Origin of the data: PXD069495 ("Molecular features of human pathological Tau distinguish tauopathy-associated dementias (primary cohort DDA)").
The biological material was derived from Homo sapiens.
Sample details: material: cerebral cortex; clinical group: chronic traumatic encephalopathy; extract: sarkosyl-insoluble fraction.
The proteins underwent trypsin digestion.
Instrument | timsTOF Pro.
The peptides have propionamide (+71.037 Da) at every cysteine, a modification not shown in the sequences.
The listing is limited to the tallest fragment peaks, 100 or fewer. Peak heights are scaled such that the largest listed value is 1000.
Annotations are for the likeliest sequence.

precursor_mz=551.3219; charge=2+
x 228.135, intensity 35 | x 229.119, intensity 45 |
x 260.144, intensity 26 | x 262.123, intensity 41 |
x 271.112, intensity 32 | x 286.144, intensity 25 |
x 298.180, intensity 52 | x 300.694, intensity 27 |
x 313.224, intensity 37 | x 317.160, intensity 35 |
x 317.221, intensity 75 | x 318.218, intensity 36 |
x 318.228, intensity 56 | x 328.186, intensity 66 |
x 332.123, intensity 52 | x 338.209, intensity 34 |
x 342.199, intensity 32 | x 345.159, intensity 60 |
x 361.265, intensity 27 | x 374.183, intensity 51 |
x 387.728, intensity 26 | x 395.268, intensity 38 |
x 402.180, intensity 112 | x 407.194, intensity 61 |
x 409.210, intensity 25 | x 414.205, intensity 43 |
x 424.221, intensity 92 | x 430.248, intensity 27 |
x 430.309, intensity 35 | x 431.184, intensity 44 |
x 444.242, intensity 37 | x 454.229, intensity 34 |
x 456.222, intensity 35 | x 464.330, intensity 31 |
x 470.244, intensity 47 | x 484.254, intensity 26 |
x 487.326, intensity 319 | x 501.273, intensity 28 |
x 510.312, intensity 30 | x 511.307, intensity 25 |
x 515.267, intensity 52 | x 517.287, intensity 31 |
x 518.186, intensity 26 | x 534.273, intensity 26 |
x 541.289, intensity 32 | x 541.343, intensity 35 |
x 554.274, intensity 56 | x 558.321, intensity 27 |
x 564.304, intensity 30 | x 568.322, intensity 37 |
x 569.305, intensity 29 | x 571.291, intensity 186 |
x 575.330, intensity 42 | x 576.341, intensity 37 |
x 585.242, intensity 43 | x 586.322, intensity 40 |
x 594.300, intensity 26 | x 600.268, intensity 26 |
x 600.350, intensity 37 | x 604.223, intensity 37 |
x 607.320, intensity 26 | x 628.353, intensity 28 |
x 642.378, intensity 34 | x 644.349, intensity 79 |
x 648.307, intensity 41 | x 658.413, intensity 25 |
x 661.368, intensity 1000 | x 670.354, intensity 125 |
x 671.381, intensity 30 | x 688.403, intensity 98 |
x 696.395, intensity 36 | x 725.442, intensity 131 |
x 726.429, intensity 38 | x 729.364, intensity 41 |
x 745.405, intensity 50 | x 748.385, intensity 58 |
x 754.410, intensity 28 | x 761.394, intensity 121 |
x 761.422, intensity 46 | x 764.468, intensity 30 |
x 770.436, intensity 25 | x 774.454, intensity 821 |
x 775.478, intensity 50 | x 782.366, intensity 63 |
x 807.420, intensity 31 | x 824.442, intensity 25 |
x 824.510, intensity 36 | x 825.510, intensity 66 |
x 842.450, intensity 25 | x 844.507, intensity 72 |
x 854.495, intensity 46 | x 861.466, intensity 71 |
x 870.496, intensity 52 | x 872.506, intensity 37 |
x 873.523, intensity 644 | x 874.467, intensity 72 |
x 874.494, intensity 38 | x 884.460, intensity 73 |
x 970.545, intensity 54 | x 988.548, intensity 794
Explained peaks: 317.22 = y3 | 430.31 = y4 | 487.33 = y5 | 661.37 = y6 | 774.45 = y7 | 387.73 = y7²⁺ | 873.52 = y8 | 988.55 = y9 | 229.12 = b2 | 328.19 = b3 | 842.45 = b8 | 644.35 = y6-NH3 | 970.55 = y9-H2O | 824.44 = b8-H2O | 228.14 = GIG internal | 345.16 = LCG internal | 402.18 = CGIG internal
Possible sequences:
* IDVLCGIGIK (99%)
Molecular formula: C49H88N12O14S; Matched intensity: 53%; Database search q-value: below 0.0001; Neutral mass: 1100.629 Da